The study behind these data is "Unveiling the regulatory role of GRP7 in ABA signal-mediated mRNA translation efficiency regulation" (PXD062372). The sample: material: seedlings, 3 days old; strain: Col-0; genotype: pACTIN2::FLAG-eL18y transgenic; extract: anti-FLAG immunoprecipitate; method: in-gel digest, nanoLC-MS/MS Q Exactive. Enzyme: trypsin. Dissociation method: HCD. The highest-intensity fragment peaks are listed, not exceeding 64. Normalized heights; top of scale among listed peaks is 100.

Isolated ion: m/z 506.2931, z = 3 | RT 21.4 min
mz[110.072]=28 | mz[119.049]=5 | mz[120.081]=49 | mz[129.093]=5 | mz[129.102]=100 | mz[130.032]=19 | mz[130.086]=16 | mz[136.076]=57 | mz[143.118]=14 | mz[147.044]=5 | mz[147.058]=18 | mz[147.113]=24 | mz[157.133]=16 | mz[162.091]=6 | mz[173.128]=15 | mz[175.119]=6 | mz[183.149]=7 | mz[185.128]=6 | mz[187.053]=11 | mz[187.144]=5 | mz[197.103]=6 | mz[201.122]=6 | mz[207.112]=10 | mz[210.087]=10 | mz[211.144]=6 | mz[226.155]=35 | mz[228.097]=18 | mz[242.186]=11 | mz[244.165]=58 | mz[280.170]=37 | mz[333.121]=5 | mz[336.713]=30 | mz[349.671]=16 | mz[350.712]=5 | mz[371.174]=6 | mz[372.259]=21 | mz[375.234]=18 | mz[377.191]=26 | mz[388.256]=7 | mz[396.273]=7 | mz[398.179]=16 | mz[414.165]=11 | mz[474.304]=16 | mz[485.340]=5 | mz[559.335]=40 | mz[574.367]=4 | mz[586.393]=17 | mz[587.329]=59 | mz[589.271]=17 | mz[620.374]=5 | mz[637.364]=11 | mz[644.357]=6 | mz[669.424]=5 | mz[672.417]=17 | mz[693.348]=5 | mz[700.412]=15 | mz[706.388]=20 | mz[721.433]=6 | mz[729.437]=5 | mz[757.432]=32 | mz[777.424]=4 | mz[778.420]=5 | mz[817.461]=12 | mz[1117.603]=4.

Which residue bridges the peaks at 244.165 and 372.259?
Observed difference: 128.094. Matching residue: lysine (K). Residue mass: 128.095.

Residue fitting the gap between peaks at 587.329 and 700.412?
It works out to 113.083, which fits leucine or isoleucine (L/I) (residue mass 113.084).

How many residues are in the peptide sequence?
13 residues.

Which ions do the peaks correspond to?
ion	m/z
y1 +K	147.113
y2 +P	244.165
y3 +K	372.259
y4 +I	485.340
y5 +T	586.393
y7 +GC[Propionamide]	817.461
b3 +YGR	377.191
b5 +PL	587.329
b6 +L	700.412
b6++	350.712
b7 +G	757.432
b11++	637.364
y1-H2O	129.102
y1-NH3	130.086
y2-H2O	226.155
a5	559.335
a6	672.417
a7	729.437
int(GC[Propionamide]T)	333.121
imm Y	136.076

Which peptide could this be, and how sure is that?
1. YGRPLLGC[Propionamide]TIKPK [90%]

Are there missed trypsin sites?
None present.

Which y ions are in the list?
y1, y2, y3, y4, y5 and y7.